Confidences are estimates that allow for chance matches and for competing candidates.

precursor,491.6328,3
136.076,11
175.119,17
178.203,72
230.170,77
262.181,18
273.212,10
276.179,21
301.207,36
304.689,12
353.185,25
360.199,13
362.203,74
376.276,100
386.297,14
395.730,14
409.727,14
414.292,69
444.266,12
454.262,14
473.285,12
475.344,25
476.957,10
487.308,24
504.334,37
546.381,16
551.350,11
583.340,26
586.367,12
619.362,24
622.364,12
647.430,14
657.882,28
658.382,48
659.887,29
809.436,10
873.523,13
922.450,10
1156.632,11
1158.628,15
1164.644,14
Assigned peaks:
376.276: y1
475.344: y2
546.381: y3
647.430: y4
873.523: y6
444.266: b2
583.340: b3-NH3
809.436: b5-NH3
230.170: whole tag
Proposed peptides:
1) (tmt)-VDRPETAVK(tmt) (firm)
Mods: a TMT 6/10/11-plex tag on the N-terminus and a TMT 6/10/11-plex tag on K9; Monoisotopic mass: 1471.8764 Da; Mass error: +0.1 ppm; Share of listed intensity explained: 29%; Cleavages seen: 6 of 8; Observed mass: 1471.877 Da

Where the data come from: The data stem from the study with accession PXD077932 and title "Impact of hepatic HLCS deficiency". Derived from Mus musculus. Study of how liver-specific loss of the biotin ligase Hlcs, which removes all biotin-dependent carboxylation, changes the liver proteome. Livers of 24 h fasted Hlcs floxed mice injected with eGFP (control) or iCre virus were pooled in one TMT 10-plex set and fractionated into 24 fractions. Sample conditions: run type: fraction series; material: liver; genotype: Hlcs floxed; time: 24 h fasted; tmt mix: eGFP-injected control and iCre-injected Hlcs liver knockout; fraction: 13. Enzyme: trypsin. Setup: Orbitrap Fusion Lumos, HCD.